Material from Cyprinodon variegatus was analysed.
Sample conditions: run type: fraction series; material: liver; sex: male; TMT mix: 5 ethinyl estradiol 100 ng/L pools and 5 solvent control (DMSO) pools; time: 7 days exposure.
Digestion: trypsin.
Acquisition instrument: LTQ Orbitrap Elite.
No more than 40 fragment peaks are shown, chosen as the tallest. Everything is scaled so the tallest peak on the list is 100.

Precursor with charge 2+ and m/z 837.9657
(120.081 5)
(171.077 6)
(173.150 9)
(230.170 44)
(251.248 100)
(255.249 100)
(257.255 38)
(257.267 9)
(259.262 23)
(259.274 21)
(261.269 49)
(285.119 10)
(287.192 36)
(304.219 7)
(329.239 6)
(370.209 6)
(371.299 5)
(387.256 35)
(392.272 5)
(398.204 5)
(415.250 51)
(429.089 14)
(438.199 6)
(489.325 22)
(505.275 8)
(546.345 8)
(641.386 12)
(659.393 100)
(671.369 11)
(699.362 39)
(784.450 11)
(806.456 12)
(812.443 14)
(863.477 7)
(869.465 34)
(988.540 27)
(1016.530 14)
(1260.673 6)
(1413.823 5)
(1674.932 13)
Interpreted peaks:
| m/z | ion |
|---|---|
| 489.33 | y2 |
| 546.35 | y3 |
| 659.39 | y4 |
| 806.46 | y5 |
| 863.48 | y6 |
| 1260.67 | y10 |
| 287.19 | b1 |
| 415.25 | b2 |
| 699.36 | b5 |
| 812.44 | b6 |
| 869.47 | b7 |
| 1016.53 | b8 |
| 387.26 | a2 |
| 671.37 | a5 |
| 784.45 | a6 |
| 988.54 | a8 |
| 171.08 | internal P[+15.9949]G |
| 285.12 | internal P[+15.9949]GN |
| 398.20 | internal P[+15.9949]GNI |
| 120.08 | Imm-F |
| 230.17 | cleaved tag |
Suggested sequence: [+229.1629]-GQP[+15.9949]GNIGFP[+15.9949]GP[+15.9949]K[+229.1629]
Match probability: 70%
Observed mass: 1673.917 Da